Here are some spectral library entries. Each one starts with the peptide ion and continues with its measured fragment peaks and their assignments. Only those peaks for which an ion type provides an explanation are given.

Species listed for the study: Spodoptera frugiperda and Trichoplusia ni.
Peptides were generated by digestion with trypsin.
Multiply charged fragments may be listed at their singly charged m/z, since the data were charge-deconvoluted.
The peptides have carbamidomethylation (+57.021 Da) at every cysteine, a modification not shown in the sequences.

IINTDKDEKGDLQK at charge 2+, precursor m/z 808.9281
#1 1390.684|10000 <y12>
#2 199.180|5566 <a2>
#3 1503.768|4719 <y13>
#4 800.415|3826 <b7>
#5 227.175|1506 <b2>
#6 687.335|1409 <y12-17^2+>
#7 1060.564|1281 <y9>
#8 1175.599|1273 <y10>
#9 932.459|1273 <y8>
#10 129.103|1179 <y1-18>
#11 1276.629|1077 <y11>
#12 915.444|1040 <y8-17>
#13 638.824|949 <y11^2+>
#14 817.442|935 <y7>
#15 560.310|850 <y5>
#16 258.145|802 <y2-17>
#17 130.085|538 <y1-17>
Probability: 99%

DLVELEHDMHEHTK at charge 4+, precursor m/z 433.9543
#1 201.124|10000 <a2>
#2 1034.449|3486 <y8>
#3 1276.572|2612 <y10>
#4 229.119|2010 <b2>
#5 1387.607|1980 <y11-18>
#6 1405.615|1606 <y11>
#7 897.387|1509 <y7>
#8 1145.478|1425 <y9-18>
#9 782.366|971 <y6>
#10 147.113|800 <y1>
#11 248.161|797 <y2>
#12 508.723|699 <y8-18^2+>
#13 385.220|696 <y3>
#14 129.102|623 <y1-18>
#15 582.252|620 <y9^2+>
#16 651.322|616 <y5>
Probability: 99%

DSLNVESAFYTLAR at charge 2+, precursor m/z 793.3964
#1 1057.533|10000 <y9>
#2 928.490|5400 <y8>
#3 1156.601|3469 <y10>
#4 1270.643|3164 <y11>
#5 770.420|1843 <y6>
#6 841.460|1825 <y7>
#7 298.141|1725 <b3-18>
#8 430.194|1150 <b4>
#9 1039.522|1096 <y9-18>
#10 623.353|963 <y5>
#11 228.135|763 <LN internal>
#12 529.263|744 <b5>
#13 460.290|647 <y4>
#14 203.067|632 <b2>
#15 316.151|617 <b3>
#16 1252.628|564 <y11-18>
#17 175.119|556 <y1>
#18 186.124|493 <NV-28 internal>
#19 215.140|403 <TL internal>
#20 175.072|385 <a2>
#21 246.157|323 <y2>
#22 214.119|290 <NV internal>
#23 412.183|274 <b4-18>
#24 359.241|252 <y3>
Probability: 99%

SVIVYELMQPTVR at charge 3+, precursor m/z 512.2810
#1 472.289|10000 <y4>
#2 159.113|3799 <a2>
#3 600.348|3237 <y5>
#4 731.388|2830 <y6>
#5 1136.576|2361 <y9>
#6 187.108|1670 <b2>
#7 300.192|1615 <b3>
#8 844.474|1510 <y7>
#9 583.321|1340 <y5-17>
#10 973.520|1239 <y8>
#11 582.338|1234 <y5-18>
#12 293.114|1230 <YE internal>
#13 185.165|889 <VI-28 internal>
#14 673.355|855 <b6-18>
#15 505.267|835 <IVYE internal>
#16 175.119|793 <y1>
#17 136.076|757 <immonium Y>
#18 406.197|728 <YEL internal>
#19 392.184|704 <VYE internal>
#20 691.367|673 <b6>
#21 236.647|668 <y4^2+>
#22 213.160|662 <VI internal>
#23 375.236|599 <y3>
#24 263.139|559 <VY internal>
#25 235.144|521 <VY-28 internal>
#26 455.262|483 <y4-17>
#27 714.359|454 <y6-17>
#28 562.324|429 <b5>
#29 260.107|396 <MQ internal>
#30 265.119|381 <YE-28 internal>
#31 376.226|301 <IVY internal>
#32 454.279|294 <y4-18>
#33 381.250|282 <b4-18>
#34 274.188|271 <y2>
Probability: 99%

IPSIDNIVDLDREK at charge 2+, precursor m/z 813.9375
#1 1513.793|10000 <y13>
#2 874.471|6118 <y7>
#3 1216.611|4734 <y10>
#4 1416.743|4592 <y12>
#5 775.395|3286 <y6>
#6 1101.583|2864 <y9>
#7 660.370|2147 <y5>
#8 1398.740|2040 <y12-18>
#9 228.134|950 <NI internal>
#10 987.534|941 <y8>
#11 432.256|930 <y3>
#12 200.139|916 <NI-28 internal>
#13 805.433|891 <precursor-17^2+>
#14 413.205|886 <PSID internal>
#15 298.175|742 <b3>
#16 748.395|690 <y13-18^2+>
#17 280.167|605 <b3-18>
#18 758.357|594 <y6-17>
#19 130.086|483 <y1-17>
Probability: 99%